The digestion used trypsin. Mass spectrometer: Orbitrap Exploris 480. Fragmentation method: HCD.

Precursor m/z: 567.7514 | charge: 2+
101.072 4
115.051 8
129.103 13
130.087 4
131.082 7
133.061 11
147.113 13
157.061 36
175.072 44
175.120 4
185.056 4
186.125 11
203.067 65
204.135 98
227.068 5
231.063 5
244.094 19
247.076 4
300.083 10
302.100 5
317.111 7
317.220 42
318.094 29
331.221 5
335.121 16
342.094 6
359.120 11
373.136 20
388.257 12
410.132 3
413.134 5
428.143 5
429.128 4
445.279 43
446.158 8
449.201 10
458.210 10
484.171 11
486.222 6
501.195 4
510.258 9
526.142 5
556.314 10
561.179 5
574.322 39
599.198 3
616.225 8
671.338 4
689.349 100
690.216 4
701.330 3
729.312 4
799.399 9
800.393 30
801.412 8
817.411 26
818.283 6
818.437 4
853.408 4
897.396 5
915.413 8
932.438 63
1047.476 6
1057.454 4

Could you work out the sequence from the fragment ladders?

Given a precursor m/z of 567.7514 and a charge of 2+, the neutral mass equals 1133.488 Da.

For the y series, read from the C-terminus and start from water plus a proton (19.018):
y1 147.113: +128.095 = K
y2 204.135: +57.022 = G
y3 317.220: +113.085 = L/I
y4 388.257: +71.037 = A
y5 445.279: +57.022 = G
y6 574.322: +129.043 = E
y7 689.349: +115.027 = D
y8 817.411: +128.062 = Q
y9 932.438: +115.027 = D
Taking the last y ion from MH+ leaves 202.06 = a gap that may be D + S (this step gives no order)

The b series goes from the N-terminus, and its starting value is a proton (1.007):
b2 203.067: +202.060 = a gap that may be A + M, or C + V, or D + S (this step gives no order)
b3 318.094: +115.027 = D
b4 446.158: +128.064 = Q
b5 561.179: +115.021 = D
b? 818.283: +257.104 = a gap that may be A + W, or E + Q (this step gives no order)
Last b -> MH+ - H2O (whole peptide): 298.20 = a stretch of undetermined residues

Together the steps give [202.060]DQDEGALGK, with each open stretch written as its mass. L is written for L/I.

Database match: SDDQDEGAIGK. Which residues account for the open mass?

202.060 = SD (calculated 202.059)
The whole peptide comes to 1133.484 Da, against 1133.488 measured.

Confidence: confident, 99%
Explained peaks: y1 147.113 | y2 204.135 | y3 317.220 | y4 388.257 | y5 445.279 | y6 574.322 | y7 689.349 | y8 817.411 | y9 932.438 | b2 203.067 | b3 318.094 | b4 446.158 | b5 561.179 | b8 818.283 | y1-18 129.103 | y1-17 130.087 | y2-18 186.125 | y6-18 556.314 | y7-18 671.338 | y8-18 799.399 | y9-17 915.413 | y9-17^2 458.210 | b2-18 185.056 | b3-18 300.083 | b4-18 428.143 | b4-17 429.128 | a2 175.072 | int DD 231.063 | int DQ 244.094 | int DEG 302.100 | int DDQ 359.120 | int QDE 373.136 | immonium Q 101.072